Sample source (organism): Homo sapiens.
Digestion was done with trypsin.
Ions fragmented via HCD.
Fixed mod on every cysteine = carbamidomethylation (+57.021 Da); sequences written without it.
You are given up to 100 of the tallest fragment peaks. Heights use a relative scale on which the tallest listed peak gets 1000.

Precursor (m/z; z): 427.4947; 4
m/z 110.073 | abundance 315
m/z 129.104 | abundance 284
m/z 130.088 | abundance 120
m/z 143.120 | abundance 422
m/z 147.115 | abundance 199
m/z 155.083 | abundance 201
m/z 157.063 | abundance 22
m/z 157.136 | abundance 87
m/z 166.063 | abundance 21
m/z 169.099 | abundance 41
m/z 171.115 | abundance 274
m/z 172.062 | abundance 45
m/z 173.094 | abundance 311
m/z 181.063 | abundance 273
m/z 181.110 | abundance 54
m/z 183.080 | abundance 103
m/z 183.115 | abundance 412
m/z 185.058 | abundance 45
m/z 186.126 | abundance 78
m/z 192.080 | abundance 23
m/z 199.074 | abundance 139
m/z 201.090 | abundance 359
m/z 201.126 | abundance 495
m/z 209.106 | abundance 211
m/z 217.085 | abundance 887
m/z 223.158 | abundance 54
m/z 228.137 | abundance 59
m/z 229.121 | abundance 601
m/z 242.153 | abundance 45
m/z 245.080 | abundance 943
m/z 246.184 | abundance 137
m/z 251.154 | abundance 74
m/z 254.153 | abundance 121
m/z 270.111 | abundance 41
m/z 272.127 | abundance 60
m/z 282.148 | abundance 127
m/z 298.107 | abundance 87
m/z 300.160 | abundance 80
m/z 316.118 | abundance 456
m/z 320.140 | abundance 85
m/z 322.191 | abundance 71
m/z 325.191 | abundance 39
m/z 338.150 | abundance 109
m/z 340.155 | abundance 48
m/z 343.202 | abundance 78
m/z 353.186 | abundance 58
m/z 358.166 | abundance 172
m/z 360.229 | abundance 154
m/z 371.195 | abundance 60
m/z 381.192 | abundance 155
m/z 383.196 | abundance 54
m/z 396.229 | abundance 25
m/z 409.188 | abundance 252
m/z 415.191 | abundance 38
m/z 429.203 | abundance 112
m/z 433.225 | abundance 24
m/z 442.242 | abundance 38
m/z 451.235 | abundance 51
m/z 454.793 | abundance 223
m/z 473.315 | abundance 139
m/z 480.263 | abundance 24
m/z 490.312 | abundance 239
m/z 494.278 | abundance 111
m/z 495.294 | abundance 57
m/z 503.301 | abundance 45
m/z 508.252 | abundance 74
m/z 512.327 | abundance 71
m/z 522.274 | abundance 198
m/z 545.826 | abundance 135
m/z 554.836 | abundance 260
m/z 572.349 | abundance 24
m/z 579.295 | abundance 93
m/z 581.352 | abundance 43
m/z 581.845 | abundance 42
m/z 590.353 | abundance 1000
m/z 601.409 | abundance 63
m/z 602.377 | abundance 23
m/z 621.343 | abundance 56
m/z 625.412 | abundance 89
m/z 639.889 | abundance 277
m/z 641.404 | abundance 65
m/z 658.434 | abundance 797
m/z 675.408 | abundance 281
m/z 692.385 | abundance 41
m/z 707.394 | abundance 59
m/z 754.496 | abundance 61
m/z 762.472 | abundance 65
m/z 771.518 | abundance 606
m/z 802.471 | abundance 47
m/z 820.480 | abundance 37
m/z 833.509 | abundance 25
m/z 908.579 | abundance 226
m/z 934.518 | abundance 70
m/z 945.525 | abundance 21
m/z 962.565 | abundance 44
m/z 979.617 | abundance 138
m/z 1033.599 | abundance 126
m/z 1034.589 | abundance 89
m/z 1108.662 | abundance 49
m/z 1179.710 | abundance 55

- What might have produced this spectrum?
  - LDEAVAEAHLGKLNVK, probability 0.99

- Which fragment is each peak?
  110.073 immonium H
129.104 y1-H2O
130.088 y1-NH3
143.120 int(AV-CO)
147.115 y1
171.115 int(AV)
173.094 int(EA-CO)
181.110 int(AH-CO)
183.080 int(EA-H2O)
186.126 int(GK)
201.090 int(EA)
201.126 a2
209.106 int(AH)
217.085 int(DE-CO)
223.158 int(HL-CO)
228.137 int(LN)
229.121 b2
242.153 int(AVA)
245.080 int(DE)
246.184 y2
251.154 int(HL)
272.127 int(AEA)
282.148 int(EAV-H2O)
298.107 int(DEA-H2O)
300.160 int(EAV)
316.118 int(DEA)
320.140 int(EAH-H2O)
322.191 int(AHL)
338.150 int(EAH)
340.155 b3-H2O
343.202 y3-NH3
358.166 b3
360.229 y3
371.195 int(EAVA)
409.188 int(AEAH)
415.191 int(DEAV)
429.203 b4
451.235 int(EAHL)
454.793 y8^2
473.315 y4
490.312 y9^2
545.826 y10-H2O^2
554.836 y10^2
581.352 y11-H2O^2
581.845 y11-NH3^2
590.353 y11^2
601.409 y5
639.889 y12^2
641.404 y6-NH3
658.434 y6
675.408 y13^2
754.496 y7-NH3
771.518 y7
908.579 y8
979.617 y9
1108.662 y10
1179.710 y11

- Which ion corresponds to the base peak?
  The signal at m/z 590.353 corresponds to y11^2, namely the last 11 residues (AEAHLGKLNVK), charge 2+.

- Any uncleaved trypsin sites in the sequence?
  Total missed: 1 (after K12).